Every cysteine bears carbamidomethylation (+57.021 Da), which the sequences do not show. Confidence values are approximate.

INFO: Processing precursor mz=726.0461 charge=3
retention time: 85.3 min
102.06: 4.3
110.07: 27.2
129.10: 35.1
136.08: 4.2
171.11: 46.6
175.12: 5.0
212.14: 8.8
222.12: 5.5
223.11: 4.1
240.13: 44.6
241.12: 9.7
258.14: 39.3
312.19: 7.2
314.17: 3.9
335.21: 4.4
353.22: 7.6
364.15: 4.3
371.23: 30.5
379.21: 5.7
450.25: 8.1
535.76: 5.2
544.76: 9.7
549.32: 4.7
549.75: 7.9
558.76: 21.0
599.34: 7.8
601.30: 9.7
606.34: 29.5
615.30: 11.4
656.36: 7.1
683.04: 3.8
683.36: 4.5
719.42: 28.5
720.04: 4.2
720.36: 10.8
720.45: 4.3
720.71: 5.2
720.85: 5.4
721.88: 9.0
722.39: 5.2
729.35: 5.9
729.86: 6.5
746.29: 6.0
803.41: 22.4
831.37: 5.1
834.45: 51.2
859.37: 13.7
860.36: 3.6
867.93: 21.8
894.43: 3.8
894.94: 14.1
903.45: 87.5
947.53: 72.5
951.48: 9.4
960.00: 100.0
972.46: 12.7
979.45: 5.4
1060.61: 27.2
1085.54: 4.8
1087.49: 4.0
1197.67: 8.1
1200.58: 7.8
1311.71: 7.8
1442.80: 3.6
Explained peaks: 175.12 y1 | 379.21 y3 | 450.25 y4 | 549.32 y5 | 606.34 y6 | 719.42 y7 | 834.45 y8 | 947.53 y9 | 1060.61 y10 | 1197.67 y11 | 599.34 y11 2+ | 1311.71 y12 | 656.36 y12 2+ | 721.88 y13 2+ | 803.41 y14 2+ | 867.93 y15 2+ | 903.45 y16 2+ | 960.00 y17 2+ | 258.14 b2 | 371.23 b3 | 979.45 b8 | 558.76 b9 2+ | 615.30 b10 2+ | 729.35 b12 2+ | 894.94 y16-NH3 2+ | 951.48 y17-NH3 2+ | 240.13 b2-H2O | 241.12 b2-NH3 | 353.22 b3-H2O | 549.75 b9-H2O 2+ | 720.85 b12-NH3 2+ | 102.06 a1 | 720.04 p-H2O 3+ | 171.11 IG internal | 314.17 IAE internal | 364.15 AEY internal | 110.07 imm H | 136.08 imm Y | 729.86 b12 2+ iso1
Possible sequences:
1. [+42.0106]-SKIAEYMNHLIDIGVAGFR: 0.99
Modifications: acetylation on the N-terminus; Matched intensity: 81%; Cleavages seen: 16 of 18

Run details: The sample under study is from Homo sapiens. Digestion enzyme: trypsin. The method of fragmentation was HCD.